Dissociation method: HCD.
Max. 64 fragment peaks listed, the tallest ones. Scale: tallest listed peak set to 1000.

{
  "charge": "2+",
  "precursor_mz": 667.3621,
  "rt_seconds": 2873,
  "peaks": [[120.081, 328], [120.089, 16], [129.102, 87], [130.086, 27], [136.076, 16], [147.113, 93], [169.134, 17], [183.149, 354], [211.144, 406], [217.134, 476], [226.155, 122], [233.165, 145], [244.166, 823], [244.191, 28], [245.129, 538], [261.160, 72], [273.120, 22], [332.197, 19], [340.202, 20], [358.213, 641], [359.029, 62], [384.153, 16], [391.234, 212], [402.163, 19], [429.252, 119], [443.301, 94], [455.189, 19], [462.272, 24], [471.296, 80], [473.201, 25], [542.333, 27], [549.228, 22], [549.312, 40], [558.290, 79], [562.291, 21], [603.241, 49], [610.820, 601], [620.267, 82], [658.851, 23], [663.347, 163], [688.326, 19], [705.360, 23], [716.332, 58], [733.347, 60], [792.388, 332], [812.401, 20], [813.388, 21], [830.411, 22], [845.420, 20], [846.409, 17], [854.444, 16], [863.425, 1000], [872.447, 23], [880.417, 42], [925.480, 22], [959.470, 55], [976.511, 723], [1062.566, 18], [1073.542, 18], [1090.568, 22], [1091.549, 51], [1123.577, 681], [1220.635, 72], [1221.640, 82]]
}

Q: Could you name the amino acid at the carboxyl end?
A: Lysine (K)

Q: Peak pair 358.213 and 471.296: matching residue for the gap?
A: That is a gap of 113.083, so it matches leucine or isoleucine (L/I) (residue mass 113.084).

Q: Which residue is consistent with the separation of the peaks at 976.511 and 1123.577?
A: Observed 147.066, residue mass 147.068, matched to phenylalanine (F).

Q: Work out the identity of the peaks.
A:
y1 +K 147.113
y2 +P 244.166
y3 +F 391.234
y4 +A 462.272
y6 +NS 663.347
y7 +E 792.388
y8 +A 863.425
y9 +L 976.511
y10 +F 1123.577
y10²⁺ 562.291
y11 +P 1220.635
y11²⁺ 610.820
b2 +LP 211.144
b3 +F 358.213
b4 +L 471.296
b5 +A 542.333
b8 +ENS 872.447
y1-H2O 129.102
y1-NH3 130.086
y2-H2O 226.155
y8-H2O 845.420
b3-H2O 340.202
b8-H2O 854.444
b9-H2O 925.480
a2 183.149
a4 443.301
parent-NH3²⁺ 658.851
internal PF-CO 217.134
internal FL-CO 233.165
internal PF 245.129
internal FL 261.160
internal NSA 273.120
internal FLA 332.197
internal AENS 402.163
internal PFLA 429.252
internal PFLAE 558.290
imm. F 120.081
y11 13C 1221.640

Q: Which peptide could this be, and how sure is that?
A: LPFLAENSAFPK (near certain)

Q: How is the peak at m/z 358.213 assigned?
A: The peak at m/z 358.213 is the ion b3, which here means the first 3 residues (LPF), charge 1+.

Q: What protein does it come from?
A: Ligand-dependent corepressor (LCOR, Q96JN0), residues 221 to 232.

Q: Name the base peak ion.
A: Peak at m/z 863.425, assigned y8: the last 8 residues (AENSAFPK), charge 1+.

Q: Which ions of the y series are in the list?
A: y1, y2, y3, y4, y6, y7, y8, y9, y10 and y11.